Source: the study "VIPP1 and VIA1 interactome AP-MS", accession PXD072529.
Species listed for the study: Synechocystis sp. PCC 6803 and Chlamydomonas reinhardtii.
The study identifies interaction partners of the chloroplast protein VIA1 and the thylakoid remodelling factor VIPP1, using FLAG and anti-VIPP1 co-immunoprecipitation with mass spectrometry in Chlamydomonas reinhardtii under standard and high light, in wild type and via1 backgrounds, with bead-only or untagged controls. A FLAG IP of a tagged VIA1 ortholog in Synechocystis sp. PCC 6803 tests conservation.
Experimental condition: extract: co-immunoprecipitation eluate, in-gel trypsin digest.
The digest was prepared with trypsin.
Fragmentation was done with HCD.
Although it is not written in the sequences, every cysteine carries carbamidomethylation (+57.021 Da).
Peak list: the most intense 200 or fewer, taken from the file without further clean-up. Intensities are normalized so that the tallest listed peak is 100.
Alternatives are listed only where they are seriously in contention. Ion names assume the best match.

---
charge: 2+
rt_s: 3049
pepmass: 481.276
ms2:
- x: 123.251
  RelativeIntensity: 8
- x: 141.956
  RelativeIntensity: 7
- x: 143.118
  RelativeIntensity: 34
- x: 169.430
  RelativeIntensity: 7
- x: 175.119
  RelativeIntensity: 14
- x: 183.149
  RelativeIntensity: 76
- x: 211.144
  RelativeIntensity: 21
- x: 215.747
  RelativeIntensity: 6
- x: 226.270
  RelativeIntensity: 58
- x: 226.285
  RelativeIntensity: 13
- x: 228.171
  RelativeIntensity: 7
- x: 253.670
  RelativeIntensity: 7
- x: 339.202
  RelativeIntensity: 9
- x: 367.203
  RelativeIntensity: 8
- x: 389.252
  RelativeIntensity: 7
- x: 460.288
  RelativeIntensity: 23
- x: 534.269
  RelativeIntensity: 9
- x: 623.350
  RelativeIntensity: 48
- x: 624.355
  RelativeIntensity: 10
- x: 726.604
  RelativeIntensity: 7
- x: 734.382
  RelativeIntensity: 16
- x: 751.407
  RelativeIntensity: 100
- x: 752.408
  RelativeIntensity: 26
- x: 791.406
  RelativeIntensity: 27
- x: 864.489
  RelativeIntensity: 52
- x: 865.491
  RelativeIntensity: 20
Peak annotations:
175.119: y_1
183.149: a_2
211.144: b_2
339.202: b_3
367.203: y_6-H2O++
389.252: y_3
460.288: y_4
623.350: y_5
624.355: y_5 M+1
734.382: y_6-NH3
751.407: y_6
752.408: y_6 M+1
864.489: y_7
865.491: y_7 M+1
Peptide matches: {"PLQYATLR": "99%"}
Formula: C44H72N12O12; Intensity explained: 69%; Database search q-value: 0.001; Taxon: Chlamydomonas reinhardtii; Measured neutral mass: 960.537 Da; Specificity: one end was not made by the enzyme